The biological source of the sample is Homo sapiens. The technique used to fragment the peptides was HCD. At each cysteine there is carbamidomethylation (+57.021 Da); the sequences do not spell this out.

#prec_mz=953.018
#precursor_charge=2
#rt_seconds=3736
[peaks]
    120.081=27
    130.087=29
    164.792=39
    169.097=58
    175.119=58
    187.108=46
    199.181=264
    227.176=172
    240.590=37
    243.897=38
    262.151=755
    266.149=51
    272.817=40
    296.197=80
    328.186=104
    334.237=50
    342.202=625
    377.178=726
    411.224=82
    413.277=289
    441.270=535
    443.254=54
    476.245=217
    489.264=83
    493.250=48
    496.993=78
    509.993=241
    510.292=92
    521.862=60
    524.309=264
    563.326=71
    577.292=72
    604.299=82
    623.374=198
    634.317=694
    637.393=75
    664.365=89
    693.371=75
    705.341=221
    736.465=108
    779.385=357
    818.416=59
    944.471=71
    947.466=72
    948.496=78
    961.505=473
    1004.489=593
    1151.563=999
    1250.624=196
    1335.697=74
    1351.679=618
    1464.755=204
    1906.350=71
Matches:
- LIDVITVFGELTDENVK 0.99
Mods: none; Formula: C86H141N19O29; Calculated mass: 1904.0143 Da; Backbone bonds with an ion: 12 of 16; Species: Homo sapiens; Precursor neutral mass: 1904.021 Da; Residues the ladder does not order: E14-K17
Fragment matches: 120.081 is imm(F) | 130.087 is y1-17 | 199.181 is a2 | 227.176 is b2 | 328.186 is IDV internal | 342.202 is b3 | 413.277 is a4 | 441.270 is b4 | 489.264 is y4 | 604.299 is y5 | 637.393 is b6-18 | 705.341 is y6 | 736.465 is b7-18 | 818.416 is y7 | 947.466 is y8 | 1004.489 is y9 | 1151.563 is y10 | 1250.624 is y11 | 1351.679 is y12 | 1464.755 is y13